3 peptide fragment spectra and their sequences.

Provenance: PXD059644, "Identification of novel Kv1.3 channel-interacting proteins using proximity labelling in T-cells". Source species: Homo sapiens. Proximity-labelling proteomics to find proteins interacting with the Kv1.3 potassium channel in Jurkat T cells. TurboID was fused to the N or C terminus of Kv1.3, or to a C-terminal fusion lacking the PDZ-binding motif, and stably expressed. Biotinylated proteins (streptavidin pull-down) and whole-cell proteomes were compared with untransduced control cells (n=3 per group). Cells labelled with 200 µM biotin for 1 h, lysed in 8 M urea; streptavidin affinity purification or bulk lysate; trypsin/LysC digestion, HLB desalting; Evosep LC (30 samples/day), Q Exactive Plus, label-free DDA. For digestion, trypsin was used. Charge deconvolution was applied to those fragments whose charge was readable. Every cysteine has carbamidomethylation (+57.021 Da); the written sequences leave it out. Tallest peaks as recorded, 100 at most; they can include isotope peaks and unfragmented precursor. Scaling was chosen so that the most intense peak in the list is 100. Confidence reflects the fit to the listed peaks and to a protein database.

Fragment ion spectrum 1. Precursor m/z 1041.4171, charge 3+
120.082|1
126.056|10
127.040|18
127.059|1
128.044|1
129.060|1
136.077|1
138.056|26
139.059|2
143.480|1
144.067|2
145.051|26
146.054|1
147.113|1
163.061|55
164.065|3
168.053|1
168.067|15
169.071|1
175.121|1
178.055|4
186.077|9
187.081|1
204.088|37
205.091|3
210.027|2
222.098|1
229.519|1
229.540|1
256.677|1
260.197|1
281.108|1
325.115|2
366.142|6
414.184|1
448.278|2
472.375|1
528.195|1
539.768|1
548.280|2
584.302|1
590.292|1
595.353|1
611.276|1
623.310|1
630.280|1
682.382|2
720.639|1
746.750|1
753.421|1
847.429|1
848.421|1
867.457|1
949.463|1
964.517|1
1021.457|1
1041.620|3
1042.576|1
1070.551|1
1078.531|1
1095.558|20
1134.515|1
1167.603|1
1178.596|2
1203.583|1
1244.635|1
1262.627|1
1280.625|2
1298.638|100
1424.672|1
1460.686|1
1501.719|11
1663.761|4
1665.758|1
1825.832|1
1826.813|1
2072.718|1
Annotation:
  147.113 y1 +K
  448.278 y4 +STL
  595.353 y5 +F
  682.382 y6 +S
  753.421 y7 +A
  867.457 y8 +N
  964.517 y9 +P
  138.056 ox HexNAc fragment
  144.067 ox HexNAc fragment
  168.067 ox HexNAc-2H2O
  186.077 ox HexNAc-H2O
  204.088 ox HexNAc
  366.142 ox HexHexNAc
  528.195 ox Hex2HexNAc
  548.280 Y0(2+)
  1095.558 Y0
  1298.638 Y1
  1501.719 Y2
  1663.761 Y3
  139.059 ox HexNAc fragment 13C
  169.071 ox HexNAc-2H2O 13C
  187.081 ox HexNAc-H2O 13C
  205.091 ox HexNAc 13C
Possible sequences: {"MPN(HexNAc2Hex10)ASFSTLK": 0.90}
Mods: an N-glycan of composition HexNAc2Hex10 on N3 | Calculated mass: 3121.2300 Da | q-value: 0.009

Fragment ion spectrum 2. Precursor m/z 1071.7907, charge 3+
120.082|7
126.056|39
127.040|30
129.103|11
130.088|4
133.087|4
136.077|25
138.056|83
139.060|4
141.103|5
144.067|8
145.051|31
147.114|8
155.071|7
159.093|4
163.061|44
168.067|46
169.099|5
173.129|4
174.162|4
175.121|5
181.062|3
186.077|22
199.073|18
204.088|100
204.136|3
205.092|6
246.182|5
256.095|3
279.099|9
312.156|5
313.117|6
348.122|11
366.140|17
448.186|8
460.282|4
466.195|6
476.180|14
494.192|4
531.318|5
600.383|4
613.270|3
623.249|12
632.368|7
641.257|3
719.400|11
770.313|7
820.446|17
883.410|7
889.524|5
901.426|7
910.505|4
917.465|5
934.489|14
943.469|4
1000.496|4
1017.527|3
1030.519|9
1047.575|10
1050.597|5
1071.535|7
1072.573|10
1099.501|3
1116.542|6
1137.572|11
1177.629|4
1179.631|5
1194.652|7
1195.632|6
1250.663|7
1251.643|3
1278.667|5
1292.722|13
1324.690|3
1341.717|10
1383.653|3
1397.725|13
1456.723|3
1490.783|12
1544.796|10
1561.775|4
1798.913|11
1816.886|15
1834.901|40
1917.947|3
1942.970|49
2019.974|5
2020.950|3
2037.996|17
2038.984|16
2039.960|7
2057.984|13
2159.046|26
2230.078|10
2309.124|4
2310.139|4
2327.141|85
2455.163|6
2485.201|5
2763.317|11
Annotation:
  147.114 y1 +K
  246.182 y2 +V
  173.129 y3(2+) +V
  460.282 y4 +D
  531.318 y5 +A
  632.368 y6 +T
  719.400 y7 +S
  820.446 y8 +T
  934.489 y9 +N
  1047.575 y10 +L
  1194.652 y11 +F
  1341.717 y12 +F
  494.192 b5
  641.257 b6 +F
  901.426 b8 +FL
  129.103 y1-H2O
  130.088 y1-NH3
  917.465 y9-NH3
  1177.629 y11-NH3
  1324.690 y12-NH3
  256.095 b3-H2O
  313.117 b4-H2O
  476.180 b5-H2O
  623.249 b6-H2O
  770.313 b7-H2O
  883.410 b8-H2O
  466.195 a5
  613.270 a6
  138.056 ox HexNAc fragment
  144.067 ox HexNAc fragment
  168.067 ox HexNAc-2H2O
  186.077 ox HexNAc-H2O
  204.088 ox HexNAc
  366.140 ox HexHexNAc
  1834.901 Y0
  2037.996 Y1
  120.082 imm F
  136.077 imm Y
  139.060 ox HexNAc fragment 13C
  205.092 ox HexNAc 13C
  2038.984 Y1 13C
Possible sequences: {"EGSGYFFLN(HexNAc2Hex6)TSTADVVK": 0.90}
Mods: an N-glycan of composition HexNAc2Hex6 on N9 | Calculated mass: 3212.3542 Da | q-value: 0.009

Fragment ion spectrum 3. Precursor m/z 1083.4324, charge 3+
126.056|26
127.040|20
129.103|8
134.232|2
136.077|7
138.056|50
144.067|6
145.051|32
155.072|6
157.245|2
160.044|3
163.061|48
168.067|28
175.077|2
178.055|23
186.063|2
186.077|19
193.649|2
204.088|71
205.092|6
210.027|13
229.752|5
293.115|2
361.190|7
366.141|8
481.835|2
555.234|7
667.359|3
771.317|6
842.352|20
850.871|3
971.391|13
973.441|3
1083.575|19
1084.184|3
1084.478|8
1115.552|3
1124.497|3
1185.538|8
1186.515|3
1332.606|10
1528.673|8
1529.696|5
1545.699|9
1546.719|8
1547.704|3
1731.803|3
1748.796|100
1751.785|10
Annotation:
  555.234 y4
  771.317 y6 +SE
  842.352 y7 +A
  971.391 y8 +E
  1185.538 y10 +TL
  1332.606 y11 +F
  361.190 b3 +VNF
  138.056 ox HexNAc fragment
  144.067 ox HexNAc fragment
  168.067 ox HexNAc-2H2O
  186.077 ox HexNAc-H2O
  204.088 ox HexNAc
  366.141 ox HexHexNAc
  1545.699 Y0
  1748.796 Y1
  136.077 imm Y
  205.092 ox HexNAc 13C
Possible sequences: {"VN(HexNAc2Hex8)FTLEASEGCYR": 0.90}
Mods: an N-glycan of composition HexNAc2Hex8 on N2 | Calculated mass: 3247.2743 Da | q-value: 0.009